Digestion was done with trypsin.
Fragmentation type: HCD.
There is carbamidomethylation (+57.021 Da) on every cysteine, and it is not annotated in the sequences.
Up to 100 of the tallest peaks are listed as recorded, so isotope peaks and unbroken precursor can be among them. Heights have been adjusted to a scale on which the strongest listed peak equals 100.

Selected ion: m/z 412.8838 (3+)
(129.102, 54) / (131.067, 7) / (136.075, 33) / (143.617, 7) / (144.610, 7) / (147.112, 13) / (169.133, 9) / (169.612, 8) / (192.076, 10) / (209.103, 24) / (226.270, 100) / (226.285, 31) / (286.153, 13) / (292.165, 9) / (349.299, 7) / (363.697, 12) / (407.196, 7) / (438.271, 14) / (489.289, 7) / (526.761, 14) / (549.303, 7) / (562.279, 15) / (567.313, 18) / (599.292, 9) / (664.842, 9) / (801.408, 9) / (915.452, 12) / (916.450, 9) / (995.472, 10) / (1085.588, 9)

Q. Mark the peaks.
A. y1 +K at 147.112, y3 +YK at 438.271, y4 +E at 567.313, y6 +YA at 801.408, y7 +N at 915.452, y8^2 +H at 526.761, y9^2 +A at 562.279, b5 at 599.292, y1-H2O at 129.102, y4-H2O at 549.303, imm(Y) at 136.075, y7 M+1 at 916.450

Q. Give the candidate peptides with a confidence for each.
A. IAHNYAEYKK
P(correct): 0.99
Runners-up: nothing close